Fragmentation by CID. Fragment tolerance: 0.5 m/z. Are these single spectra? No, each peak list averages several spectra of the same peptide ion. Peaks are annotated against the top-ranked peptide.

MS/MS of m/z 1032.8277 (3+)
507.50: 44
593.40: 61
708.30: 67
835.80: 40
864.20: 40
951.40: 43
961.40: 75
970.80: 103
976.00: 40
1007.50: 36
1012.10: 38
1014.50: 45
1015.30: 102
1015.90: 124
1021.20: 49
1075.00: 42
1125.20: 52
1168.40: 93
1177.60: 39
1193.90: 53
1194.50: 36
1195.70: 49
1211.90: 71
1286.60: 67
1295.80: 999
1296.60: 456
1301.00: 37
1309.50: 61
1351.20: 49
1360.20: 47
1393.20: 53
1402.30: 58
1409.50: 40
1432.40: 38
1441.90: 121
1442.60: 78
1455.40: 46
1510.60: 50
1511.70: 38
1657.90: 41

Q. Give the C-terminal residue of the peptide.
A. The residue is lysine (K).

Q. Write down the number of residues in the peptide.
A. Number of residues: 28.

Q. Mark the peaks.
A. 593.40 (y5+), 708.30 (y6+ +D), 1409.50 (y12+), 1510.60 (y13+ +T), 1657.90 (y14+ +F), 976.00 (y17++ +GHV), 1168.40 (y21++), 1211.90 (y22++ +S), 1295.80 (y24++ +PA), 864.20 (y24+++), 1360.20 (y25++ +E), 1441.90 (y26++ +Y), 1402.30 (b26++), 1015.30 (y18-H2O++), 1286.60 (y24-H2O++), 1351.20 (y25-H2O++), 1393.20 (b26-H2O++), 1511.70 (y13+ 13C)

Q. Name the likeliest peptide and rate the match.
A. {"LTYEPASSTVPGHVFTSEEENLDLGEFK": "confident"}

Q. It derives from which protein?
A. Cell polarity protein alp11 (alp11, Q10235), residues 45 to 72.